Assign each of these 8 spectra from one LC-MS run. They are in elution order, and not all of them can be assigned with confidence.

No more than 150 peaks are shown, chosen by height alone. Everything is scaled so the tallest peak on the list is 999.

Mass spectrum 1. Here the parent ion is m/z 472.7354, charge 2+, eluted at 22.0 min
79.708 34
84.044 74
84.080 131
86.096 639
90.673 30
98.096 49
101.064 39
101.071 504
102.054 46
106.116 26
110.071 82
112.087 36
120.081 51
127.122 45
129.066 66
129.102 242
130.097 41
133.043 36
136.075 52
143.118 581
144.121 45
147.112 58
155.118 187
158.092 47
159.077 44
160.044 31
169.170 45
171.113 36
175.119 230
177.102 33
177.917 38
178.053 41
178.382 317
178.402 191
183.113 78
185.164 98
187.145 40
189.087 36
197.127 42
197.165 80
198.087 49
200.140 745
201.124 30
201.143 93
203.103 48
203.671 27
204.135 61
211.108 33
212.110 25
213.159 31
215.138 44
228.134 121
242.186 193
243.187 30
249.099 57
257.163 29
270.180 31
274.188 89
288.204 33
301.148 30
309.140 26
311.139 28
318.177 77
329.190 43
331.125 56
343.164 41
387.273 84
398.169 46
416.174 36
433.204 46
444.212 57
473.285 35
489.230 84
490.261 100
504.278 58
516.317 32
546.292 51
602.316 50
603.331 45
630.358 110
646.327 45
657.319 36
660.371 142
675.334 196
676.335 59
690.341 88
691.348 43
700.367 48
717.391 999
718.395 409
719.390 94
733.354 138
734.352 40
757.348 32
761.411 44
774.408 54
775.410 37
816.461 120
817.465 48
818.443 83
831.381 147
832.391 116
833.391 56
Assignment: INDLC[+57.0215]GPR (0.80)
Assignments: 200.140: a2; 86.096: imm L/I; 175.119: y1; 831.381: y7; 228.134: b2; 832.391: y7 iso1; 201.143: a2 iso1; 489.230: y4; 833.391: y7 iso2; 602.316: y5; 158.092: y1-NH3; 329.190: y3; 343.164: b3; 112.087: imm R-NH3; 133.043: imm C(cam); 211.108: b2-NH3

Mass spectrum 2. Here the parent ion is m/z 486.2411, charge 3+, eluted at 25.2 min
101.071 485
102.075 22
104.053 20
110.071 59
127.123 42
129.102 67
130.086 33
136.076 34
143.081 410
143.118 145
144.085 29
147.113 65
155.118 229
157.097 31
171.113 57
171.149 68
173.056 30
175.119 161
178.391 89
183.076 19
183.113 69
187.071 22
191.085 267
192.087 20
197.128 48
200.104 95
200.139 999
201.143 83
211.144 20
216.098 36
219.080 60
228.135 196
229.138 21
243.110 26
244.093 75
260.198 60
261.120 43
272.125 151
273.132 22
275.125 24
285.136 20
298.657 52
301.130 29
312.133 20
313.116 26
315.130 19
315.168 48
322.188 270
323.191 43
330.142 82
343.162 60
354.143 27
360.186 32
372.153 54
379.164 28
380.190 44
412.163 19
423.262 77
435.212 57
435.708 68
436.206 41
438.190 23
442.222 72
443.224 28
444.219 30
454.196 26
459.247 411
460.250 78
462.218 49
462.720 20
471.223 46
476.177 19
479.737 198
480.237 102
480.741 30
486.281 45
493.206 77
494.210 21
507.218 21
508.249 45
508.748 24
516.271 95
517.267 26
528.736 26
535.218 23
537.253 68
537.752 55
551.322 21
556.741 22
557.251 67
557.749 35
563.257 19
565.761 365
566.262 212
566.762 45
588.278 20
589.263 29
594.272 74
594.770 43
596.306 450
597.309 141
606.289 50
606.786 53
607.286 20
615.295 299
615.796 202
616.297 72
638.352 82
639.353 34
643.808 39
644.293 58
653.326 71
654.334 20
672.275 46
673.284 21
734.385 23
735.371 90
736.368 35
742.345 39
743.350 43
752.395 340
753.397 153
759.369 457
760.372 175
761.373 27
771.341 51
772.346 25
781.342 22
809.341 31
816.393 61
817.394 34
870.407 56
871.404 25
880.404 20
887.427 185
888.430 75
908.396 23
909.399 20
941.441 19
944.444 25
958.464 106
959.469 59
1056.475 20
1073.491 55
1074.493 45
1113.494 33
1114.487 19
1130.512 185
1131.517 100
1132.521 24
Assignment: [+57.0215]-AVVGDAQYHHFR (0.75)
Assignments: 200.139: a2; 101.071: a1; 759.369: y5; 596.306: y4; 459.247: y3; 565.761: y9^2; 615.295: y10^2; 322.188: y2; 566.262: y9^2 iso1; 615.796: y10^2 iso1; 479.737: y7^2; 228.135: b2; 1130.512: y9; 887.427: y6; 760.372: y5 iso1; 175.119: y1; 272.125: internal-VGD; 597.309: y4 iso1; 958.464: y7; 480.237: y7^2 iso1; 1131.517: y9 iso1; 200.104: internal-AQ; 201.143: a2 iso1; 460.250: y3 iso1; 244.093: internal-GDA; 888.430: y6 iso1; 616.297: y10^2 iso2; 442.222: y3-NH3; 435.708: y6-NH3^2; 537.253: y8^2; 129.102: internal-VG-CO; 557.251: y9-NH3^2; 343.162: internal-VGDA; 959.469: y7 iso1; 110.071: imm H; 870.407: y6-NH3; 1073.491: y8; 537.752: y8^2 iso1; 372.153: internal-GDAQ; 606.786: y10-NH3^2; 298.657: y4^2; 606.289: y10-H2O^2; 471.223: y7-NH3^2; 1074.493: y8 iso1; 566.762: y9^2 iso2; 380.190: y5^2; 323.191: y2 iso1; 436.206: y6-NH3^2 iso1; 742.345: y5-NH3; 557.749: y9-NH3^2 iso1; 136.076: imm Y; 1113.494: y9-NH3; 157.097: internal-VG; 444.219: y6^2; 173.056: internal-GD; 480.741: y7^2 iso2; 301.130: internal-YH; 443.224: y3-NH3 iso1; 761.373: y5 iso2; 528.736: y8-NH3^2; 871.404: y6-NH3 iso1; 1132.521: y9 iso2; 275.125: internal-HH; 438.190: internal-YHH; 102.075: a1 iso1; 187.071: internal-DA; 229.138: b2 iso1; 285.136: internal-HF; 607.286: y10-NH3^2 iso1; 1056.475: y8-NH3; 315.130: internal-DAQ; 1114.487: y9-NH3 iso1; 941.441: y7-NH3

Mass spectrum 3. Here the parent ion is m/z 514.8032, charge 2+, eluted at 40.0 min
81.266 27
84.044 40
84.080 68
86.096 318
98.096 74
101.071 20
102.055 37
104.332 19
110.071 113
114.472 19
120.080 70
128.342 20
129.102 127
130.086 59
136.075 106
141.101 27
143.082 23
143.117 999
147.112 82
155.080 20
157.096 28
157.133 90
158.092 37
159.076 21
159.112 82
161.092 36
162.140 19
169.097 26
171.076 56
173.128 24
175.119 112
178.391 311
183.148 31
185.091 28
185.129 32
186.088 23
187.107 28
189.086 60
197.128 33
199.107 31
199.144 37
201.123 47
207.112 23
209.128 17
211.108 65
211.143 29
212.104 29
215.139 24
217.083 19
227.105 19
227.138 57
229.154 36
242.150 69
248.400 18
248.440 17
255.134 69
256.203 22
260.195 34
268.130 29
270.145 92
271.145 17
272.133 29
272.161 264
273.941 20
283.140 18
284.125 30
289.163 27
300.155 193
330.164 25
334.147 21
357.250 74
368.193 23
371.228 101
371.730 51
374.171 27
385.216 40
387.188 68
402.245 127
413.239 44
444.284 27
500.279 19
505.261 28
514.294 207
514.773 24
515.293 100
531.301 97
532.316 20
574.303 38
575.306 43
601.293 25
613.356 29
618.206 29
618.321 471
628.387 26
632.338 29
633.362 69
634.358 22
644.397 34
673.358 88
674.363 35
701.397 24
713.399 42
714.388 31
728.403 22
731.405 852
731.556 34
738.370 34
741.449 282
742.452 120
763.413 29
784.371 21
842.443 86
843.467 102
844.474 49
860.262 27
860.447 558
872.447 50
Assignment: TSVPLSSPLK (0.95)
Modifications: none
Elemental formula: C46H81N11O15
Intensity explained: 18%
Bonds covered: 7 of 9
Source protein: Ganglioside GM2 activator (GM2A, P17900)
Stretches of unproven order: T1-S2, L5-S6
Assignments: 86.096: imm L/I; 741.449: y7; 129.102: y1-H2O; 742.452: y7 iso1; 371.228: y7^2; 270.145: b3-H2O; 147.112: y1; 357.250: y3; 84.080: imm K-NH3; 189.086: b2; 130.086: y1-NH3; 171.076: b2-H2O; 371.730: y7^2 iso1; 161.092: a2; 644.397: y6; 260.195: y2; 444.284: y4

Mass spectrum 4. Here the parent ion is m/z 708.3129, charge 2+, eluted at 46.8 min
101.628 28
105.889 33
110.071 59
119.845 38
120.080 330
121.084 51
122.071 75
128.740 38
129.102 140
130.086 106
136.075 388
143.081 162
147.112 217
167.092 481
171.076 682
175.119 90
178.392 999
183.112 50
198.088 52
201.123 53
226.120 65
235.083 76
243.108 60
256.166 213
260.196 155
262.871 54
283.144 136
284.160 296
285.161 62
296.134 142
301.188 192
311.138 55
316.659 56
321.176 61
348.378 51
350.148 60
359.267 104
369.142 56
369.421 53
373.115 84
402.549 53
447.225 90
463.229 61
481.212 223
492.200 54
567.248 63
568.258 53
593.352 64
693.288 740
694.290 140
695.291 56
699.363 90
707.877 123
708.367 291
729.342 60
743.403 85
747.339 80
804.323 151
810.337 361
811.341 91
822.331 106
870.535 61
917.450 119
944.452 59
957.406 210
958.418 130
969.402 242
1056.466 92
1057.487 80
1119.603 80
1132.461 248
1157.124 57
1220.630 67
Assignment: [+26.0157]-SGIYFEPDC[+57.0215]SSK (0.80)
Assignments: 693.288: y6; 171.076: b2; 136.075: imm Y; 120.080: imm F; 284.160: b3; 1132.461: y9; 969.402: y8; 481.212: y4; 147.112: y1; 256.166: a3; 143.081: a2; 804.323: y7-H2O; 129.102: y1-H2O; 694.290: y6 iso1; 283.144: internal-YF-CO; 130.086: y1-NH3; 822.331: y7; 447.225: b4; 373.115: internal-PDC[+57.0215]; 285.161: b3 iso1; 321.176: y3; 695.291: y6 iso2; 311.138: internal-YF; 121.084: imm F iso1

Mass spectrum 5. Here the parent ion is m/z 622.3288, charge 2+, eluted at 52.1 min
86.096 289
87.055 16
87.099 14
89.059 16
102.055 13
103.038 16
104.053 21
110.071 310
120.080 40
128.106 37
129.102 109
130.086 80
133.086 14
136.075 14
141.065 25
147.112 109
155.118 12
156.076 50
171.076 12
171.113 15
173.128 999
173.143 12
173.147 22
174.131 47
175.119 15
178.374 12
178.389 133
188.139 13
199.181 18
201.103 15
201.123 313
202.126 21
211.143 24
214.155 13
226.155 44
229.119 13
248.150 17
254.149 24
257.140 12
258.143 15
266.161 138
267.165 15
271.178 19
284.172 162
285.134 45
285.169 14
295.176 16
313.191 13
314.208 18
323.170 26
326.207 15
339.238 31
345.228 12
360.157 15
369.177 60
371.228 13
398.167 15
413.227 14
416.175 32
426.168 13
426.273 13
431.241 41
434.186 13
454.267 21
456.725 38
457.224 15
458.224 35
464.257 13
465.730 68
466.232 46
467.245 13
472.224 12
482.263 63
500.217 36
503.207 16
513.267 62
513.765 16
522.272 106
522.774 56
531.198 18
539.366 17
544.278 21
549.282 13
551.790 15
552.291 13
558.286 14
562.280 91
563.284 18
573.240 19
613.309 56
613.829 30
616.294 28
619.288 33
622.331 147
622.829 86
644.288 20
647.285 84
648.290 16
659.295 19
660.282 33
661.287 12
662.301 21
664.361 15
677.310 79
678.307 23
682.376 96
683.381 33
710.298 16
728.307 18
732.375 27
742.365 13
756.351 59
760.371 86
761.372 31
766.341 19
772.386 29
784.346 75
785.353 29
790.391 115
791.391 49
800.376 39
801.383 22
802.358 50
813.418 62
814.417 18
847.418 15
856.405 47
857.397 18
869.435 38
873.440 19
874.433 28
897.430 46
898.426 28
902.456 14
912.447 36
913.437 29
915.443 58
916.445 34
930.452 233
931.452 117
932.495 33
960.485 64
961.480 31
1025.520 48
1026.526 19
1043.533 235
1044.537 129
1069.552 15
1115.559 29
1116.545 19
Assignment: TVVT[-18.0106]GIEMFHK (0.45); else TVVTGIE[-18.0106]MFHK (0.40)
The fragments leave the site open.
Source protein: Elongation factor Tu, mitochondrial (TUFM, P49411)
Assignments (first sequence): 173.128: a2; 201.123: b2; 110.071: imm H; 86.096: imm L/I; 1043.533: y9; 284.172: y2; 622.331: precursor^2; 266.161: y2-H2O; 1044.537: y9 iso1; 147.112: y1; 129.102: y1-H2O; 522.272: y9^2; 682.376: b7; 562.280: y4; 622.829: precursor^2 iso1; 130.086: y1-NH3; 960.485: b9; 813.418: b8; 513.267: y9-H2O^2; 522.774: y9^2 iso1; 1025.520: y9-H2O; 174.131: a2 iso1; 285.134: internal-FH; 431.241: y3; 120.080: imm F; 683.381: b7 iso1; 932.495: a9; 416.175: internal-MFH; 961.480: b9 iso1; 141.065: internal-T[-18.0106]G; 254.149: internal-T[-18.0106]GI; 202.126: b2 iso1; 104.053: imm M; 1026.526: y9-H2O iso1; 563.284: y4 iso1; 814.417: b8 iso1; 513.765: y9-H2O^2 iso1; 171.113: internal-GI; 267.165: y2-H2O iso1; 664.361: b7-H2O; 87.099: imm L/I iso1; 413.227: y3-H2O; 102.055: imm E; 257.140: internal-FH-CO

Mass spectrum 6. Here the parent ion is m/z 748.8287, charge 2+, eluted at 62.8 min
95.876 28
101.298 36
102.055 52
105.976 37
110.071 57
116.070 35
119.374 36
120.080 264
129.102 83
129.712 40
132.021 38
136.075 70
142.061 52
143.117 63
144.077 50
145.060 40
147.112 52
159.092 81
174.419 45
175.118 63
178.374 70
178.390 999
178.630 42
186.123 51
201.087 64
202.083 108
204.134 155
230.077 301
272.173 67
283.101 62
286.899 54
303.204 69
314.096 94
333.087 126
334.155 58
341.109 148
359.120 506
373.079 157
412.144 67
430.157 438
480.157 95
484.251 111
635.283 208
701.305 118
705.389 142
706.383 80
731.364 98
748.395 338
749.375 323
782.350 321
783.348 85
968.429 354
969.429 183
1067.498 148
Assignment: [+57.0215]-DGEAVWFGC[+57.0215]DVGK (0.55); else D[+57.0215]GEAVWFGC[+57.0215]DVGK (0.15)
The fragments leave the site open.
Assignments (first sequence): 359.120: b3; 430.157: b4; 968.429: y8; 782.350: y7; 230.077: b2; 120.080: imm F; 635.283: y6; 969.429: y8 iso1; 204.134: y2; 1067.498: y9; 341.109: b3-H2O; 333.087: internal-GC[+57.0215]D; 202.083: a2; 480.157: internal-FGC[+57.0215]D; 783.348: y7 iso1; 129.102: y1-H2O; 159.092: imm W; 303.204: y3; 412.144: b4-H2O; 201.087: internal-EA; 334.155: internal-WF; 102.055: imm E; 147.112: y1; 186.123: y2-H2O; 145.060: a1

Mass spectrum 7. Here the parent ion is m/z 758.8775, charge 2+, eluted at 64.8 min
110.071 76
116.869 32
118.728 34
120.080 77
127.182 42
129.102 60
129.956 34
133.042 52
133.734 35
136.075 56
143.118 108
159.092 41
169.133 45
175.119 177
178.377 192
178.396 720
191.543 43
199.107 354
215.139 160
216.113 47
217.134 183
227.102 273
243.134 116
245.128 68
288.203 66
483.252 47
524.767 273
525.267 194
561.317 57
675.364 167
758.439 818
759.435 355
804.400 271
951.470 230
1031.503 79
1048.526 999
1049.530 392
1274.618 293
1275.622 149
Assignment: IEPEPFENC[+57.0215]LLR (0.99)
Modifications: carbamidomethylation on C9
Elemental formula: C67H105N17O21S
Intensity explained: 62%
Bonds covered: 8 of 11
Source protein: Glutathione synthetase (GSS, P48637)
Stretches of unproven order: I1-E2, P3-E4, C9-L10
Assignments: 1048.526: y8; 1049.530: y8 iso1; 199.107: internal-EP-CO; 1274.618: y10; 524.767: y8^2; 227.102: internal-EP; 804.400: y6; 951.470: y7; 525.267: y8^2 iso1; 217.134: internal-PF-CO; 175.119: y1; 675.364: y5; 215.139: a2; 1275.622: y10 iso1; 243.134: b2; 1031.503: y8-NH3; 120.080: imm F; 245.128: internal-PF; 288.203: y2; 561.317: y4; 133.042: imm C(cam)

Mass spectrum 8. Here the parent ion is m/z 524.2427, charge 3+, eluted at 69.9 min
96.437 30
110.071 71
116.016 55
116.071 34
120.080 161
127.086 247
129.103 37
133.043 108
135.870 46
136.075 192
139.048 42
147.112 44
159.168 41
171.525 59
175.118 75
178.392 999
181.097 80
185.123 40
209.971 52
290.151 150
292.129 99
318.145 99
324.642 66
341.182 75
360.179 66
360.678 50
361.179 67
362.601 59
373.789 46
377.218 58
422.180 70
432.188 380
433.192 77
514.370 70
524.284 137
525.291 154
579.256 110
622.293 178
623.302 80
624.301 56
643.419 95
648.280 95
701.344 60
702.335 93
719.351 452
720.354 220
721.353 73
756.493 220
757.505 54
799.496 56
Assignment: [+57.0215]-PYNFC[+57.0215]LPSLSC[+57.0215]R (0.75)
Assignments: 719.351: y6; 432.188: b3; 127.086: a1; 720.354: y6 iso1; 136.075: imm Y; 622.293: y5; 120.080: imm F; 290.151: a2; 579.256: b4; 133.043: imm C(cam); 318.145: b2; 623.302: y5 iso1; 433.192: b3 iso1; 175.118: y1; 721.353: y6 iso2; 422.180: y3; 360.179: y6^2; 701.344: y6-H2O; 624.301: y5 iso2; 360.678: y6^2 iso1

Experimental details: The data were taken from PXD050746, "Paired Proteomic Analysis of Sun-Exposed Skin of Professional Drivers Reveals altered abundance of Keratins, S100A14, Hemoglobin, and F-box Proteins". Sample: Homo sapiens. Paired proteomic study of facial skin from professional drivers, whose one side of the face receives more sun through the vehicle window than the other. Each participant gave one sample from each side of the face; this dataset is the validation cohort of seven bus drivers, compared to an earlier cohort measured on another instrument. Sample details: material: facial skin (microdermabrasion sample). The proteins underwent trypsin digestion. How were the spectra acquired? On Orbitrap Fusion Lumos, using HCD.